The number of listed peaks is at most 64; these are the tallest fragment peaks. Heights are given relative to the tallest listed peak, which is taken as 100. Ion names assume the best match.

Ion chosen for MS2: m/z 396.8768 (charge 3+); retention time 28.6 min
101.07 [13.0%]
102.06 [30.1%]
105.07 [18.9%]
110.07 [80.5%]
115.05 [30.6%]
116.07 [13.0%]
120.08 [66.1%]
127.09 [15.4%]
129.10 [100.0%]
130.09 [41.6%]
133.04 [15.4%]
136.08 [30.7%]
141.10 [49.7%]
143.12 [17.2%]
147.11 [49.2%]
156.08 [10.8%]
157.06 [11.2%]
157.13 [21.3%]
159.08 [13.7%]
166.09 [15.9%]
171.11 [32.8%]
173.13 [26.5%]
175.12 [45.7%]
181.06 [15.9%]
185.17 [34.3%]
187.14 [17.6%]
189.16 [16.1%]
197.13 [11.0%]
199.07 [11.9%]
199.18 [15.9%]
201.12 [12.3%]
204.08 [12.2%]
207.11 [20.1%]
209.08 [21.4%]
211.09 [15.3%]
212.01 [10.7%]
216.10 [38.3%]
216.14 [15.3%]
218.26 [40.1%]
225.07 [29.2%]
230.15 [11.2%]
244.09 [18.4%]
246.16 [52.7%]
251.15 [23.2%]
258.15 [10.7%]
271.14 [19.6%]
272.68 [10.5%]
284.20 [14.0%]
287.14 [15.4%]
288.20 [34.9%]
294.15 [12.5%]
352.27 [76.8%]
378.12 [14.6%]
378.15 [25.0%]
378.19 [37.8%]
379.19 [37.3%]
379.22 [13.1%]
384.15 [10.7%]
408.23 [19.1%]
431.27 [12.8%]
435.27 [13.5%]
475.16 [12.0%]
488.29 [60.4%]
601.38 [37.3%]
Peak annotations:
175.12 → y1
246.16 → y2
488.29 → y3
601.38 → y4
244.09 → b2
475.16 → b4
216.10 → a2
102.06 → imm. E
133.04 → imm. C(cam)
Hits:
#1 NEC(+57.02)ALLK(+114.04)AR | near certain, 99%
PTMs: carbamidomethylation on C3 and a diglycine remnant of ubiquitin on K7 | Precursor mass error: +0.4 ppm | Matched intensity: 18% | Bonds covered: 6 of 8 | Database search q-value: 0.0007 | From protein: Follistatin (FST, P19883) | Residues: 141-149 | Protein's organism: Homo sapiens | Observed mass: 1187.609 Da | Order not shown by the fragments: N1-E2, C3-A4

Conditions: Organism: Homo sapiens. Sample details: strain: U2OS; material: cells; treatment: MG132 (proteasome inhibitor); dose: 10 µM; time: 4 h; medium: DMEM with 10% fetal bovine serum; extract: diGly (K-ε-GG) antibody enrichment; fraction: pool P1. The digest was prepared with trypsin. The mass spectrometer used was Q Exactive, with HCD as the fragmentation method.